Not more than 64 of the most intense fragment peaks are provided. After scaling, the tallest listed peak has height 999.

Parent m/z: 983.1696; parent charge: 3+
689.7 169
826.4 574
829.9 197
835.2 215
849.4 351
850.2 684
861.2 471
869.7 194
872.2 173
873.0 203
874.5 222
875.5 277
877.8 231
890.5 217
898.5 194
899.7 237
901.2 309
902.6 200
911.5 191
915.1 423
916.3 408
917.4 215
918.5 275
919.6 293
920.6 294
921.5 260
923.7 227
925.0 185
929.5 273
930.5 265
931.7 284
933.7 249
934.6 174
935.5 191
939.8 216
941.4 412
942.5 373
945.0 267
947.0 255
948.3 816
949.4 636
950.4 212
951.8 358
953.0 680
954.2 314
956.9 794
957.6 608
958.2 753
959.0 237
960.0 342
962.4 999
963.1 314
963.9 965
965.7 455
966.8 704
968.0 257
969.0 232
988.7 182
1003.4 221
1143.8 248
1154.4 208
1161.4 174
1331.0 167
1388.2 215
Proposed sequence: (+57.02)-LVSDINRAWESLEEAEYQRELALR (30%)
Precursor neutral mass: 2946.487 Da
Fragment ions:
689.7 169 unassigned
826.4 574 y_20+++ or b_20+++
829.9 197 unassigned
835.2 215 unassigned
849.4 351 unassigned
850.2 684 unassigned
861.2 471 unassigned
869.7 194 unassigned
872.2 173 unassigned
873.0 203 unassigned
874.5 222 unassigned
875.5 277 unassigned
877.8 231 unassigned
890.5 217 unassigned
898.5 194 unassigned
899.7 237 unassigned
901.2 309 unassigned
902.6 200 unassigned
911.5 191 unassigned
915.1 423 unassigned
916.3 408 unassigned
917.4 215 unassigned
918.5 275 y_15++
919.6 293 unassigned
920.6 294 unassigned
921.5 260 unassigned
923.7 227 unassigned
925.0 185 unassigned
929.5 273 unassigned
930.5 265 unassigned
931.7 284 unassigned
933.7 249 unassigned
934.6 174 unassigned
935.5 191 unassigned
939.8 216 unassigned
941.4 412 unassigned
942.5 373 unassigned
945.0 267 unassigned
947.0 255 unassigned
948.3 816 unassigned
949.4 636 unassigned
950.4 212 unassigned
951.8 358 unassigned
953.0 680 unassigned
954.2 314 unassigned
956.9 794 unassigned
957.6 608 unassigned
958.2 753 unassigned
959.0 237 unassigned
960.0 342 unassigned
962.4 999 unassigned
963.1 314 unassigned
963.9 965 unassigned
965.7 455 unassigned
966.8 704 unassigned
968.0 257 unassigned
969.0 232 unassigned
988.7 182 unassigned
1003.4 221 unassigned
1143.8 248 unassigned
1154.4 208 unassigned
1161.4 174 unassigned
1331.0 167 b_22++ or y_22-H2O++
1388.2 215 unassigned

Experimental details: The proteins were cleaved with trypsin. Note that fragmentation was by CID. Expect fragment mass errors of up to 0.5 m/z.